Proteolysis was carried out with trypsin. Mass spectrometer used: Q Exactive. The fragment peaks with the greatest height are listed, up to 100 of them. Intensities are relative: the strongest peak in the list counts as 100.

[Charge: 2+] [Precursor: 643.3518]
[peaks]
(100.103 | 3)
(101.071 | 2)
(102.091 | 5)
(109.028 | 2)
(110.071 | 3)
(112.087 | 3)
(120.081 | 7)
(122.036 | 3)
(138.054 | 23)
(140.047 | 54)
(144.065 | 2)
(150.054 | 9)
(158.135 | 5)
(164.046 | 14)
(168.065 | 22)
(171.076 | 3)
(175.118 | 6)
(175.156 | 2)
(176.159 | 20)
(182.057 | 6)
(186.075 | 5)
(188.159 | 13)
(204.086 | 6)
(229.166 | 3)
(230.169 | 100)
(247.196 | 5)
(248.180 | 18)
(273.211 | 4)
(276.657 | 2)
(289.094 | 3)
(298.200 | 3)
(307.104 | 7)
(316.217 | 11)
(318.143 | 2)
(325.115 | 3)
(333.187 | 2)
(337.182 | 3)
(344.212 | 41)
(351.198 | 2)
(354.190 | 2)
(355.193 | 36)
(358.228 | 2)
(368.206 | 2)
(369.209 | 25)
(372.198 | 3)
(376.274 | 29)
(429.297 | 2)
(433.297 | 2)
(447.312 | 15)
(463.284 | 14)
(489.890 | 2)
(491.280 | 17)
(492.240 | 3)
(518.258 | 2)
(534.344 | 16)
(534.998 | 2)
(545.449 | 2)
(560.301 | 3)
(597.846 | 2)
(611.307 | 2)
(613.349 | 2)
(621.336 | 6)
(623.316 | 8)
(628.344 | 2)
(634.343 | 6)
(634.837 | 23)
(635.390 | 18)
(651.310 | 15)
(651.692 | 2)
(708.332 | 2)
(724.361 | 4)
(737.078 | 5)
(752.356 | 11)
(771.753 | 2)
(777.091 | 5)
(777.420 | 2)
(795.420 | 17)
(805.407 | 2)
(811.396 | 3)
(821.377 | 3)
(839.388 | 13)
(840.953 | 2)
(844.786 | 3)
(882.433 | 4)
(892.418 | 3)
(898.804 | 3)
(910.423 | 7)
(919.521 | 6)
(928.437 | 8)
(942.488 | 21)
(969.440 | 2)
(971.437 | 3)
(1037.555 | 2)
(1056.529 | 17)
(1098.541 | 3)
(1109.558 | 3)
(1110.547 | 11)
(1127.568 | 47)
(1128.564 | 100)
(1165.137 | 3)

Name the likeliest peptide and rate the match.
(+229.16)-NFC(+57.02)TSAK(+229.16)
Confidence in the match: confident, 99%
Other possibilities: none in contention

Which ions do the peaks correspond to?
376.274	y1
447.312	y2
534.344	y3
635.390	y4
795.420	y5
942.488	y6
344.212	b1
491.280	b2
651.310	b3
752.356	b4
839.388	b5
910.423	b6
821.377	b5-H2O
892.418	b6-H2O
316.217	a1
463.284	a2
623.316	a3
724.361	a4
811.396	a5
882.433	a6
634.343	prec-H2O++
634.837	prec-NH3++
120.081	Imm-F
230.169	whole tag

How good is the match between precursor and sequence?
Error -0.9 ppm vs. calculated m/z 643.3524.